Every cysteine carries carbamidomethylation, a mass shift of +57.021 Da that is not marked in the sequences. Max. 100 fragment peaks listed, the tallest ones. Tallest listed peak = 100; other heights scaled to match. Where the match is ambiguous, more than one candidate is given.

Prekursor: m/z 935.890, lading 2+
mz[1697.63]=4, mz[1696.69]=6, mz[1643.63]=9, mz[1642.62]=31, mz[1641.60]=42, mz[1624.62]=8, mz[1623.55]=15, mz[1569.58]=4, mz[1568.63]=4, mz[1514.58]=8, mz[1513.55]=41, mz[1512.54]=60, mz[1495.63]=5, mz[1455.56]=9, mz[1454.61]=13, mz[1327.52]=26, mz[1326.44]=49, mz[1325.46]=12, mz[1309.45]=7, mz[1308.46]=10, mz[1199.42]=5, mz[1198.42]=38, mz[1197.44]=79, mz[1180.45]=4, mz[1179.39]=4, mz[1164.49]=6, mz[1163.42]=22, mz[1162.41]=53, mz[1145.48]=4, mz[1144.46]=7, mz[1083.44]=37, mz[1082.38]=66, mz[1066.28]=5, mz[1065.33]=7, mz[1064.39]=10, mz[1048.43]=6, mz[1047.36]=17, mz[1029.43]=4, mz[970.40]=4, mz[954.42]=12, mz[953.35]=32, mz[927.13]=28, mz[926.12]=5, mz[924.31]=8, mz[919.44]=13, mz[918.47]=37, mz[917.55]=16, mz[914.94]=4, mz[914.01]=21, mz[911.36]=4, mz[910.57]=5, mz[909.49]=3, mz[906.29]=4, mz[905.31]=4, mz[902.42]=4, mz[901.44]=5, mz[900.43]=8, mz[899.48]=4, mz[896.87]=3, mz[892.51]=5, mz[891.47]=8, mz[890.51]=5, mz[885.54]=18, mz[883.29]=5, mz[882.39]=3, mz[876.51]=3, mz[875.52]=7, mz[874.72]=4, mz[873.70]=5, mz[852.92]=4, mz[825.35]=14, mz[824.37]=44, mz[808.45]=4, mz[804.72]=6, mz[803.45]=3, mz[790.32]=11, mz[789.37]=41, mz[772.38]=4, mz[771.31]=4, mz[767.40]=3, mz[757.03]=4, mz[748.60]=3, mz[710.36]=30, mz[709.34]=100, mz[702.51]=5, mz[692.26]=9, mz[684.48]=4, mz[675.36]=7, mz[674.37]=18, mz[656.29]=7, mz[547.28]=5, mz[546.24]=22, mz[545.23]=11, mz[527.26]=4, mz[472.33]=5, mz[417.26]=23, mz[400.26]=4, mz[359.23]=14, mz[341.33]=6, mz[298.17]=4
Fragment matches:
- 417.26: y3
- 546.24: y4
- 709.34: y5
- 824.37: y6
- 953.35: y7
- 1082.38: y8
- 1197.44: y9
- 1326.44: y10
- 1512.54: y11
- 1641.60: y12
- 885.54: y13^2+
- 359.23: b3
- 545.23: b4
- 674.37: b5
- 789.37: b6
- 918.47: b7
- 1047.36: b8
- 1162.41: b9
- 1325.46: b10
- 1454.61: b11
- 1568.63: b12
- 1696.69: b13
- 400.26: y3-17
- 692.26: y5-17
- 1064.39: y8-18
- 1179.39: y9-18
- 1180.45: y9-17
- 1495.63: y11-17
- 1623.55: y12-18
- 527.26: b4-18
- 656.29: b5-18
- 771.31: b6-18
- 900.43: b7-18
- 1029.43: b8-18
- 1144.46: b9-18
- 1308.46: b10-17 or y10-18
- 927.13: precursor-18^2+
- 547.28: y4 isotope
- 675.36: b5 isotope
- 710.36: y5 isotope
- 790.32: b6 isotope
- 825.35: y6 isotope
- 919.44: b7 isotope
- 954.42: y7 isotope
- 1048.43: b8 isotope
- 1083.44: y8 isotope
- 1163.42: b9 isotope
- 1198.42: y9 isotope
- 1327.52: y10 isotope
- 1455.56: b11 isotope
- 1513.55: y11 isotope
- 1569.58: b12 isotope
- 1642.62: y12 isotope
- 1697.63: b13 isotope
Possible peptides:
1) TKEWEDEEDYENQR (99%)
PTMs: none
Elemental formula: C78H111N21O33
Explained intensity: 82%
Backbone bonds with an ion: 13 of 13
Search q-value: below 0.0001
Order not shown by the fragments: none

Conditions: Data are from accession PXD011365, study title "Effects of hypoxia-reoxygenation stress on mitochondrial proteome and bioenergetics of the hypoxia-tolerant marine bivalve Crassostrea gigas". The material is from Magallana gigas. Recorded for this sample: material: gill mitochondria; extract: phosphoprotein-enriched mitochondrial proteins. The proteins had been digested by trypsin. Expect fragment mass errors of up to 0.5 m/z.